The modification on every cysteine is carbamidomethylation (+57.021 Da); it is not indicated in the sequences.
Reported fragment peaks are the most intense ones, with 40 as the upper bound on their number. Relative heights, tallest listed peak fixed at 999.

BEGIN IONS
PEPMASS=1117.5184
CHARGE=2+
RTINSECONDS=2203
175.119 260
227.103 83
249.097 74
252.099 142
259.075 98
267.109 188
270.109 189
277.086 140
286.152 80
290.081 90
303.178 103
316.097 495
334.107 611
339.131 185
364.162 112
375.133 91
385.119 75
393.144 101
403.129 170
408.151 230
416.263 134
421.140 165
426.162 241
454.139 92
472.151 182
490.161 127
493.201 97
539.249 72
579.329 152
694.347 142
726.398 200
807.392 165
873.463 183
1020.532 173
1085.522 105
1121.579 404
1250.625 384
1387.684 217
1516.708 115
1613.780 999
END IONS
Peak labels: y12 (1613.78), b3 (334.11), b3-H2O (316.10), y8 (1121.58), y9 (1250.63), y1 (175.12), y10 (1387.68), y5 (726.40), b3-CH4SO (270.11), int(EH) (267.11), y6 (873.46), y7 (1020.53), b4-H2O (403.13), y12^2 (807.39), b4 (421.14), y4 (579.33), y10^2 (694.35), b2 (277.09), y3 (416.26), b5-H2O (490.16), int(PEH) (364.16), precursor-CH4SO^2 (1085.52), y2 (303.18), a4 (393.14), b2-H2O (259.08), int(PE) (227.10), y2-NH3 (286.15), int(EH-H2O) (249.10)
Ranked matches:
- (fo)-M(ox)TGSSLPEHETFFFYLQR - fairly confident
Modifications: formylation on the N-terminus and oxidation on M1
Formula: C102H144N24O31S
Theoretical neutral mass: 2233.0150 Da
Precursor error: +3.2 ppm
Intensity explained: 80%
Cleavages seen: 14 of 17
Precursor neutral mass: 2233.022 Da

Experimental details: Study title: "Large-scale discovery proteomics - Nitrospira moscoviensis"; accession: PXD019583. This one is from Nitrospira moscoviensis. Recorded for this sample: strain: M-1; genome: NZ_CP011801.1; material: cells; medium: NOB mineral salts medium with nitrite; setting: membrane bioreactor, steady state; extract: membrane protein fraction (DDM solubilised). Enzyme used for proteolysis: trypsin. The mass spectrometer used for acquisition was Q Exactive.